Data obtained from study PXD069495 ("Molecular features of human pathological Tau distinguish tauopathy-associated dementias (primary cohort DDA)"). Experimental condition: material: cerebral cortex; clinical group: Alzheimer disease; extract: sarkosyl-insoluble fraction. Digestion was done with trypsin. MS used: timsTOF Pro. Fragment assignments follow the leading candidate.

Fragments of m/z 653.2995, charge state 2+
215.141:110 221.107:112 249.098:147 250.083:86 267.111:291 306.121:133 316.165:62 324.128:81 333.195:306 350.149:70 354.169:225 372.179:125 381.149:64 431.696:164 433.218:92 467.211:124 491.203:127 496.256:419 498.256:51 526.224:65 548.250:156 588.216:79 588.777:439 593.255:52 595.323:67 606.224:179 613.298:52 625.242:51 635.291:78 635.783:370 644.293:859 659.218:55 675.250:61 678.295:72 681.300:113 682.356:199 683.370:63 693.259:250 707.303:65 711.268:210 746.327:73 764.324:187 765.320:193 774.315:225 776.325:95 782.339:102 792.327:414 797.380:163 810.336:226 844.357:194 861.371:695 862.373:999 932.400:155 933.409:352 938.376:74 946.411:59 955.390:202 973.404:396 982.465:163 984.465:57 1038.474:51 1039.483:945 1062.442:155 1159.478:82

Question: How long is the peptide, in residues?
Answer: Peptide length = 11 residues.

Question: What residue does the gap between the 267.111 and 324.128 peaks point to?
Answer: Observed 57.017, residue mass 57.021, matched to glycine (G).

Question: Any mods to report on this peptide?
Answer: No, there is none to report.

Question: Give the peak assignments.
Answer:
1039.483,y9
644.293,precursor-H2O^2
588.777,y10^2
496.256,y3
792.327,b8-H2O
973.404,b9
333.195,y2
267.111,b2
693.259,b7-H2O
810.336,b8
711.268,b7
955.390,b9-H2O
682.356,y5
606.224,b6-H2O
797.380,y6
982.465,y8
249.098,b2-H2O
306.121,b3-H2O
491.203,b5-H2O
782.339,a8
1159.478,b10
324.128,b3
350.149,internal-YW
595.323,y4
381.149,b4
316.165,y2-NH3

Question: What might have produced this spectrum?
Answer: EHGGQDSVYWK (prob. 99%)

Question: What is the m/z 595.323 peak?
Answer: m/z 595.323 represents y4, namely the last 4 residues (VYWK), charge 1+.

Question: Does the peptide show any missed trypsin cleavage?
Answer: None present.

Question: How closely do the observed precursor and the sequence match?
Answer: Calc. m/z 653.2966, error +4.5 ppm.

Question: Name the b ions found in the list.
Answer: b2, b3, b4, b7, b8, b9 and b10.